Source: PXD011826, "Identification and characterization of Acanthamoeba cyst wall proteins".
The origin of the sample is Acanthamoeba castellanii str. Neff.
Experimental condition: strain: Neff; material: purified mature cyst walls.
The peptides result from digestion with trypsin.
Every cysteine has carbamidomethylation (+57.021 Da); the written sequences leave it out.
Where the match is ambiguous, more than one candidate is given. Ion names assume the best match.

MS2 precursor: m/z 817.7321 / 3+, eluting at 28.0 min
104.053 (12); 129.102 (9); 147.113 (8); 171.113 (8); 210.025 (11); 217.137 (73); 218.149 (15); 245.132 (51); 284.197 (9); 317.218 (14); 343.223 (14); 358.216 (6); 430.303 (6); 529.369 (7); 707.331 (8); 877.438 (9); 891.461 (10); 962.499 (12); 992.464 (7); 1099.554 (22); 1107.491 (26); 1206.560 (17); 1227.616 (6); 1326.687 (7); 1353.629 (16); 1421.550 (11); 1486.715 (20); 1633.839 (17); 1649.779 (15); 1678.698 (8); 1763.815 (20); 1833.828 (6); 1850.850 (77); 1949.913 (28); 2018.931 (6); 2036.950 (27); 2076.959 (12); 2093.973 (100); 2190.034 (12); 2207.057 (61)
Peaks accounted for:
104.053 immonium M
129.102 y1-H2O
147.113 y1
171.113 int LG
217.137 a2
218.149 y2
245.132 b2
284.197 int LLG
317.218 y3
358.216 b3
430.303 y4
529.369 y5
891.461 y8
962.499 y9
1099.554 y10
1107.491 b10-H2O
1206.560 b11-H2O
1227.616 y11
1326.687 y12
1486.715 y13
1649.779 y14
1763.815 y15
1833.828 y16-NH3
1850.850 y16
1949.913 y17
2018.931 y18-H2O
2036.950 y18
2076.959 y19-NH3
2093.973 y19
2190.034 y20-NH3
2207.057 y20
Proposed peptide: MLLGSVSNYCVQHASCDVIVAK (secure)
PTMs: only the fixed ones; Monoisotopic mass: 2450.1756 Da; Intensity explained: 88%; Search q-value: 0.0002; Protein: Universal stress domain containing protein (ACA1_399900, L8GID1); Position in protein: 102-123; Neutral mass: 2450.174 Da; Stretches of unproven order: M1-L2, S15-D17